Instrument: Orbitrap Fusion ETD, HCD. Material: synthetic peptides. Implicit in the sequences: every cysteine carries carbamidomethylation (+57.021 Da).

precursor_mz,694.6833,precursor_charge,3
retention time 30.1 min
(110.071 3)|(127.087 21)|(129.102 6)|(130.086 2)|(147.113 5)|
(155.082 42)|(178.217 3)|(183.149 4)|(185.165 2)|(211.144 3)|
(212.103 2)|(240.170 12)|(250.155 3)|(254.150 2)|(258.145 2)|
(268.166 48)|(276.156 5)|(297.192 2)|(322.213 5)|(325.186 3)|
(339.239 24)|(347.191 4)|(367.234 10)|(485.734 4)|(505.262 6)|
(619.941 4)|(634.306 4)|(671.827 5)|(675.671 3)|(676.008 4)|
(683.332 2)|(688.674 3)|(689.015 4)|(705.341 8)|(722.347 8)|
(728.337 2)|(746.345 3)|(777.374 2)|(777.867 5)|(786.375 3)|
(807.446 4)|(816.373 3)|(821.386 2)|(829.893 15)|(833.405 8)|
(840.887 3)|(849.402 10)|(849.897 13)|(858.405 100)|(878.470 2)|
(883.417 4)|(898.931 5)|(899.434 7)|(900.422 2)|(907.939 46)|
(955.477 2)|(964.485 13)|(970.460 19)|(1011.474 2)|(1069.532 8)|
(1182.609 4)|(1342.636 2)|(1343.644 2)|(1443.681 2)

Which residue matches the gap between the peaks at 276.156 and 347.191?
The spacing of 71.035 matches alanine (A), whose residue mass is 71.037.

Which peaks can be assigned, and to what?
{"147.11": "y1", "276.16": "y2", "347.19": "y3", "505.26": "y5", "634.31": "y6", "705.34": "y7", "833.41": "y8", "970.46": "y9", "485.73": "y9(2+)", "1069.53": "y10", "1182.61": "y11", "1342.64": "y12", "671.83": "y12(2+)", "1443.68": "y13", "722.35": "y13(2+)", "786.38": "y14(2+)", "829.89": "y15(2+)", "858.41": "y16(2+)", "907.94": "y17(2+)", "964.49": "y18(2+)", "675.67": "y19(3+)", "155.08": "b2", "268.17": "b3", "367.23": "b4", "900.42": "b9", "129.10": "y1-H2O", "130.09": "y1-NH3", "258.15": "y2-H2O", "816.37": "y8-NH3", "777.37": "y14-H2O(2+)", "777.87": "y14-NH3(2+)", "821.39": "y15-NH3(2+)", "849.40": "y16-H2O(2+)", "849.90": "y16-NH3(2+)", "898.93": "y17-H2O(2+)", "899.43": "y17-NH3(2+)", "955.48": "y18-H2O(2+)", "250.16": "b3-H2O", "127.09": "a2", "240.17": "a3", "339.24": "a4", "688.67": "parent-H2O(3+)", "689.02": "parent-NH3(3+)", "183.15": "PL-CO internal", "211.14": "PL internal", "110.07": "imm H", "676.01": "y19(3+) 13C", "1343.64": "y12 13C"}

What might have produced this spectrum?
1. GPLVGSQTCLVHQAEGTAEK: high, 99%